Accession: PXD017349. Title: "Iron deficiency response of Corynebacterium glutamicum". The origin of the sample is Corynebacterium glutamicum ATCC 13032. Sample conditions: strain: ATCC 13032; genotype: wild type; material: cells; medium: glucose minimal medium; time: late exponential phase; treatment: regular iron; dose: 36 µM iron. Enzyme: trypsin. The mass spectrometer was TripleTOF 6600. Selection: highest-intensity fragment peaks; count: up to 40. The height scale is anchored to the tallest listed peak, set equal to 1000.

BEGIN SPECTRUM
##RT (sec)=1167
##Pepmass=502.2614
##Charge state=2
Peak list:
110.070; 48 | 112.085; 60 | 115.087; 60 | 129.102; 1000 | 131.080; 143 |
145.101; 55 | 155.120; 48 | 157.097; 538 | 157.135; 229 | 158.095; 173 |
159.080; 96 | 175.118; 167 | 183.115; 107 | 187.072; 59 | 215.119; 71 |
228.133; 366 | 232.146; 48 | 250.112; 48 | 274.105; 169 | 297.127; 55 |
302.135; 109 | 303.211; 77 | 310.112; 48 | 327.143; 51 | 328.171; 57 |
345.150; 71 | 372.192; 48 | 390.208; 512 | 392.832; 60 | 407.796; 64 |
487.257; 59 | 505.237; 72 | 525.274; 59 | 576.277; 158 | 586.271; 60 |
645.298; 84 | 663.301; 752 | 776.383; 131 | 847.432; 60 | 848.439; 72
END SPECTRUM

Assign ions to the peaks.
175.118: y1 +R | 390.208: y4 +ASG | 505.237: y5 +D | 576.277: y6 +A | 663.301: y7 +S | 776.383: y8 +I | 847.432: y9 +A | 157.097: b2 +GV | 228.133: b3 +A | 158.095: y1-NH3 | 372.192: y4-H2O | 645.298: y7-H2O | 129.102: a2 | 187.072: internal-AD | 274.105: internal-SAD | 112.085: immonium R-NH3

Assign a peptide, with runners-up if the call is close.
* GVAISADASGR (99%)

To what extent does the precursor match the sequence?
That is an error of -1.2 ppm, since the calculated m/z is 502.2620.